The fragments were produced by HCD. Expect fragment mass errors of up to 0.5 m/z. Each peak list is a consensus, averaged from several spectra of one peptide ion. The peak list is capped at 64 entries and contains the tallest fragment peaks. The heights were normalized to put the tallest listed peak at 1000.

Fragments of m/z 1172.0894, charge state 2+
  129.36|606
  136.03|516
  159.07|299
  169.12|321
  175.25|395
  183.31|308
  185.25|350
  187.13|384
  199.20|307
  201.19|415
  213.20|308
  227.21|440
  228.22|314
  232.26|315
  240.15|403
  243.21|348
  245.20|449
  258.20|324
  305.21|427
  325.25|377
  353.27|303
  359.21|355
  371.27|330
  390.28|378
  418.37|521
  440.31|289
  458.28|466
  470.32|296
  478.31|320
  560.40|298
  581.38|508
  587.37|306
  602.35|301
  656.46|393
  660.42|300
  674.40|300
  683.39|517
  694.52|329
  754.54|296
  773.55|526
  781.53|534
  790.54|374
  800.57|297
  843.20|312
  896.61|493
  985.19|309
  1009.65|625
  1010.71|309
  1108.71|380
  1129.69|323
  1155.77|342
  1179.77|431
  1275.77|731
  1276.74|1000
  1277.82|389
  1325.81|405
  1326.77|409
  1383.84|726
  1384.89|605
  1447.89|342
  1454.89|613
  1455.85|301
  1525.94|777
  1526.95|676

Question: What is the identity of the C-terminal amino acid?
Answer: It is lysine (K).

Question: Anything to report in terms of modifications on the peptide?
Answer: No reportable modification.

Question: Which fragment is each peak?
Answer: 305.21 y3 +TGK | 418.37 y4 +L | 581.38 y5 +Y | 694.52 y6 +L | 781.53 y7 +S | 896.61 y8 +D | 1009.65 y9 +L | 1108.71 y10 +V | 1179.77 y11 +A | 1326.77 y12 +F | 1383.84 y13 +G | 1454.89 y14 +A | 1525.94 y15 +A | 187.13 b2 +VS | 1447.89 b16 | 754.54 y15-H2O(2+) | 458.28 b5-H2O | 800.57 b9-H2O | 159.07 a2 | 136.03 Y immonium | 1010.71 y9 M+1 | 1384.89 y13 M+1 | 1455.85 y14 M+1 | 1526.95 y15 M+1

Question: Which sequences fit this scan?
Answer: VSSSDEGGVAAGFAVLDSLYLTGK
Estimated confidence: 99%